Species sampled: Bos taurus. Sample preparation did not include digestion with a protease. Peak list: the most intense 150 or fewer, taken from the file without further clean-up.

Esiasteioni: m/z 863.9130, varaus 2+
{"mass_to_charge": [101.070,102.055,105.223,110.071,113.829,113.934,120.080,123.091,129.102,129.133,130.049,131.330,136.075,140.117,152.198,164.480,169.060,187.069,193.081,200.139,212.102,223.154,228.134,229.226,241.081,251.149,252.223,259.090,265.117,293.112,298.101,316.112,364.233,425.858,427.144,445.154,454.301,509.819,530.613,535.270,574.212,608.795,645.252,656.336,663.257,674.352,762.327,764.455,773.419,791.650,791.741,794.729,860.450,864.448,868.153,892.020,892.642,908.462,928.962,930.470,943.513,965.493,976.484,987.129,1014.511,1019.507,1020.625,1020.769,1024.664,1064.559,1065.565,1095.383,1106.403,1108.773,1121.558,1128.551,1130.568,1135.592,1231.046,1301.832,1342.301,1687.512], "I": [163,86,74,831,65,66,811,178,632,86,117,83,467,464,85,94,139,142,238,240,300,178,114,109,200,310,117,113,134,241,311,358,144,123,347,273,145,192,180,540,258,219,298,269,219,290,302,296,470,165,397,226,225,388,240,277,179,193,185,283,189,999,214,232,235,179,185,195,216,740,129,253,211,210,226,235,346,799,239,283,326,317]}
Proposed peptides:
1. EGEEFAVTCLIKDVSS	0.99
Modified residues: none
Theoretical neutral mass: 1725.8131 Da
Error: -1.0 ppm
Taxon: Bos taurus
Observed mass: 1725.811 Da
Matched peaks:
102.055 → a1
120.080 → Imm-F
169.060 → b2-H2O
187.069 → b2
193.081 → y2
298.101 → b3-H2O
316.112 → b3
427.144 → b4-H2O
445.154 → b4
535.270 → y5
574.212 → b5-H2O
645.252 → b6-H2O
663.257 → b6
762.327 → b7
965.493 → y9
1064.559 → y10
1065.565 → y10 isotope
1135.592 → y11